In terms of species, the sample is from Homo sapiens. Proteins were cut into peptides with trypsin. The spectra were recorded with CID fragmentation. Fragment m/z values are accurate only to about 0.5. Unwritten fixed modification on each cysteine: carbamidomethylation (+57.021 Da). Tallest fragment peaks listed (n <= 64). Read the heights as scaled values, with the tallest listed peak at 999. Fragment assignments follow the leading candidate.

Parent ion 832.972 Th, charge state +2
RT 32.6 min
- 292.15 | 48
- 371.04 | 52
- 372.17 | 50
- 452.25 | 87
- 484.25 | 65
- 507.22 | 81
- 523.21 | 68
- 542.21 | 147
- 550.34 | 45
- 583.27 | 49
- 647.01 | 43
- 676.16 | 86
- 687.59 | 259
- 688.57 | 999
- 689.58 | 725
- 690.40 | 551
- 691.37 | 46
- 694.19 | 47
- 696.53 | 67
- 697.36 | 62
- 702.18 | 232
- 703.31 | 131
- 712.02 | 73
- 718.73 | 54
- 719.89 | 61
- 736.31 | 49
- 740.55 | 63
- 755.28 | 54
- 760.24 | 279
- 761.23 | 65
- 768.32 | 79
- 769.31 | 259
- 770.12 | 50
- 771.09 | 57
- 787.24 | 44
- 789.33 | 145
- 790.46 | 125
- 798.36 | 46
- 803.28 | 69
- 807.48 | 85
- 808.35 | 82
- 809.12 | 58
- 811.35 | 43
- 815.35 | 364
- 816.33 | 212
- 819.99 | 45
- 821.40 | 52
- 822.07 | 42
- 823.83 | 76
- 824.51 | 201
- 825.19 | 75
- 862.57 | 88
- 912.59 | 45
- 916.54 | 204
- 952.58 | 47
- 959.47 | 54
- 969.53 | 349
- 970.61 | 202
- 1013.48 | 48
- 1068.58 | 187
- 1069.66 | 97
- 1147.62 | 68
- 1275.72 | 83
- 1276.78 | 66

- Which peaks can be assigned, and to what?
  y6 at 768.32, y8 +GS at 912.59, y9 +G at 969.53, y10 +V at 1068.58, y13++ +QLL at 712.02, b3 +LEQ at 371.04, b4 +L at 484.25, b6 +LV at 696.53, b11 at 1147.62, b12 +K at 1275.72, b14++ +EN at 760.24, y9-NH3 at 952.58, b7-NH3 at 736.31, y9 M+1 at 970.61, y10 M+1 at 1069.66

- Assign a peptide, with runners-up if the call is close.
  * LEQLLVGGSHLKENK, probability 98%